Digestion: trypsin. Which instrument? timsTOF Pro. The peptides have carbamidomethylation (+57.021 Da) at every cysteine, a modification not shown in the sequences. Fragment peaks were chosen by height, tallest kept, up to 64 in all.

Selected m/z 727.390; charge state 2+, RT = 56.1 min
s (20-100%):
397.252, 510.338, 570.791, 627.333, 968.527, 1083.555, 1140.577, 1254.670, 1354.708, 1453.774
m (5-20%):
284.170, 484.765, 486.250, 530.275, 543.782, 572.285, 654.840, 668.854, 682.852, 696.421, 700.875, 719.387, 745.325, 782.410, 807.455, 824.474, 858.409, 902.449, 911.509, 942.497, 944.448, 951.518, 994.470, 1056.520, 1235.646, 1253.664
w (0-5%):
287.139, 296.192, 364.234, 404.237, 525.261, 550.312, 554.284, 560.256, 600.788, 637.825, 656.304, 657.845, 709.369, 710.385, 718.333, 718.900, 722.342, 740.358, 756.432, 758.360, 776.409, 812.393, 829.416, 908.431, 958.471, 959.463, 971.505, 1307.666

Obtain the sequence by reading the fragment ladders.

For precursor m/z 727.390 and charge 2+: neutral mass 1452.765 Da.

Starting from water plus a proton (19.018), the y series reads from the C-terminus:
y2 284.170: +265.152 = a gap consistent with H + K
y3 397.252: +113.082 = L/I
y4 510.338: +113.086 = L/I
y5 696.421: +186.083 = W
y6 824.474: +128.053 = Q
y7 911.509: +87.035 = S
y8 968.527: +57.018 = G
y9 1083.555: +115.028 = D
y10 1140.577: +57.022 = G
y11 1253.664: +113.087 = L/I
y12 1354.708: +101.044 = T
Step from the last y ion to MH+: 99.06 = V

b ions: N-terminus first, starting mass one proton (1.007):
b? 486.250: +485.243 = an unresolved gap
b? 758.360: +272.110 = an unresolved gap
b? 944.448: +186.088 = W
b? 1307.666: +363.218 = an unresolved gap
Between the last b ion and the whole peptide (MH+ - H2O): 128.10 = K

Between the cleavages of b 1307.666 and y 284.170, by the precursor mass: 137.06 = H

VTLGDGSQWLIHK, calculated mass 1452.773 Da, is the peptide that was matched. These steps cannot tell L from I.

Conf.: 99%
Interpreted peaks: {"y2": 284.170, "b3-18": 296.192, "int(LIH)": 364.234, "y3": 397.252, "y8^2": 484.765, "b5": 486.250, "y4": 510.338, "b6-18": 525.261, "int(WLIH)": 550.312, "y10^2": 570.791, "y11^2": 627.333, "y12-18^2": 668.854, "y5": 696.421, "b8-18": 740.358, "b8": 758.360, "y6-17": 807.455, "y6": 824.474, "y7": 911.509, "b9": 944.448, "y8": 968.527, "y9": 1083.555, "y10": 1140.577, "y11-18": 1235.646, "y11": 1253.664, "y11 M+1": 1254.670, "b12": 1307.666, "y12": 1354.708, "precursor": 1453.774}